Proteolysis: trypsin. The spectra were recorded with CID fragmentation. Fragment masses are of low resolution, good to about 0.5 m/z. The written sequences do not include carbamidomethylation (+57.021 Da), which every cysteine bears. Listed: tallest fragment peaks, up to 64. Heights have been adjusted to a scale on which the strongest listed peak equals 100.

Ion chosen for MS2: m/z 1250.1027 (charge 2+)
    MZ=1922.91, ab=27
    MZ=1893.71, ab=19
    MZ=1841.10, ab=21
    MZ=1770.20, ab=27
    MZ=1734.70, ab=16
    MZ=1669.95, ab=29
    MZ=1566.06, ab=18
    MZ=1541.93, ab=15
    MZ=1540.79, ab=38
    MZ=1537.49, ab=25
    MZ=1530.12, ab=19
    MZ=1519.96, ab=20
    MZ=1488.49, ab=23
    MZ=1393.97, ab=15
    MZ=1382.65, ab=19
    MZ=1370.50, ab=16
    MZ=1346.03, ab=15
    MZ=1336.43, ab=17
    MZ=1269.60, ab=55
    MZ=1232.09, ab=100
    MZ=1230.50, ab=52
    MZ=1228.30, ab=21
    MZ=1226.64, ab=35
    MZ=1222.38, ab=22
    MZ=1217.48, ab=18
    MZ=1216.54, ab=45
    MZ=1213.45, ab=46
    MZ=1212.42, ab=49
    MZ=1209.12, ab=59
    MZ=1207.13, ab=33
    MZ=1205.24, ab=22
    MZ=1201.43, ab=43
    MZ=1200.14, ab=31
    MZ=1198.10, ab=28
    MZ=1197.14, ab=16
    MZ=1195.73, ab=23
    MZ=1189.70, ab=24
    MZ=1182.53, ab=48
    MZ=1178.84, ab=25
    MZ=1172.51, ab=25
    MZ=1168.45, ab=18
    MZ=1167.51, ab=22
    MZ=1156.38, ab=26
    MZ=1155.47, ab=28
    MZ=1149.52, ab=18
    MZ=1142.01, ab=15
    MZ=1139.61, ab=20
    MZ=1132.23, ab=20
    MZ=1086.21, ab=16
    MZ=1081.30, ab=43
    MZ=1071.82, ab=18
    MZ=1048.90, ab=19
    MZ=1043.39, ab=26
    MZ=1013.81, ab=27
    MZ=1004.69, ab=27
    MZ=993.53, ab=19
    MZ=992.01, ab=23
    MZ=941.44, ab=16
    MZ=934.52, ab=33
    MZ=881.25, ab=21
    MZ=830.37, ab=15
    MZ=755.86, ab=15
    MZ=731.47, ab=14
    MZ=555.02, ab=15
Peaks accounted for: y8 at 934.52 | y9 at 1081.30 | y10 at 1182.53 | y11 at 1269.60 | y12 at 1382.65 | y14 at 1540.79 | y15 at 1669.95 | y19++ at 1013.81 | b9 at 830.37 | b13 at 1230.50 | b19 at 1922.91 | b10-H2O at 941.44 | y14 13C at 1541.93
Sequence: ETTAAVSGLESAISTFELDEATEK, probability 0.90
Mods: none | Formula: C106H171N25O44 | Precursor mass error: -0.1 ppm | Bond coverage: 9 of 23 | Order taken from the database: E1-A5, V6-L9, S11-A12, E17-D19, E20-K24